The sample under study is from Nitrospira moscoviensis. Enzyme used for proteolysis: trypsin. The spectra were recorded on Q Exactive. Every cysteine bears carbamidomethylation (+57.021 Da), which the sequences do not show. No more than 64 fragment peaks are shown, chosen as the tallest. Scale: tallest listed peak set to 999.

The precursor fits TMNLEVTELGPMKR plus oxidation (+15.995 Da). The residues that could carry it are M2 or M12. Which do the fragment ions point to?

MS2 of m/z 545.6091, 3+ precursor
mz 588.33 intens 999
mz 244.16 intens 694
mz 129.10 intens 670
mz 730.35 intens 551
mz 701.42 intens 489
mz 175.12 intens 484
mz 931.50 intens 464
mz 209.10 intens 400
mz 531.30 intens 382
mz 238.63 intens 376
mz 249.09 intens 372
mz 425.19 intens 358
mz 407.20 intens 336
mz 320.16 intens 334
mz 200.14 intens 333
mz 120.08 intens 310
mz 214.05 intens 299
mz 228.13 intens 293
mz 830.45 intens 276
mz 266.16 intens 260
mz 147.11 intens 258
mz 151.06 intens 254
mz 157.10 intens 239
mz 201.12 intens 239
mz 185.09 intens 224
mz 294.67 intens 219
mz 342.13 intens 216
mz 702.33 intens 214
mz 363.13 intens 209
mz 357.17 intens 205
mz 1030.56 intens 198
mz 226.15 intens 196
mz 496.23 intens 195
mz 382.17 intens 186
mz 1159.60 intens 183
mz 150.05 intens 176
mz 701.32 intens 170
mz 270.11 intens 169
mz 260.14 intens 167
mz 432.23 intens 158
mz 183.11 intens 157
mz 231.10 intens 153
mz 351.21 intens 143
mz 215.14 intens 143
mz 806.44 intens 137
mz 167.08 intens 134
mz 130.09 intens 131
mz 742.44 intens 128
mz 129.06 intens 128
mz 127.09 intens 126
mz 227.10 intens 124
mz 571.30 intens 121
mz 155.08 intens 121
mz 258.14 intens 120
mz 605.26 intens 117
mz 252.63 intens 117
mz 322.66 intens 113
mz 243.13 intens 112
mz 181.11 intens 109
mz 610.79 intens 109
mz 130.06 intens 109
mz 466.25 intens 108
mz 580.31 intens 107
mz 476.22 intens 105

The site turns out to be M2: TM(+15.99)NLEVTELGPMKR. Localization to M2 is in line with y4 at 531.30, y5 at 588.33 and y8 at 931.50; localization to M12 is not.

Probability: 99%
Fragment annotation: 175.12 y1 | 531.30 y4 | 266.16 y4(2+) | 588.33 y5 | 294.67 y5(2+) | 351.21 y6(2+) | 830.45 y7 | 931.50 y8 | 466.25 y8(2+) | 1030.56 y9 | 1159.60 y10 | 580.31 y10(2+) | 249.09 b2 | 363.13 b3 | 476.22 b4 | 605.26 b5 | 571.30 y5-17 | 185.09 b2-64
Looks chimeric with: TWHAPGTKPEDLM(+15.99)GPDGMPK/4 at m/z 546.01, with 147.11 y1 | 244.16 y2 | 425.19 b3 | 432.23 y4 | 496.23 b4 | 701.32 y7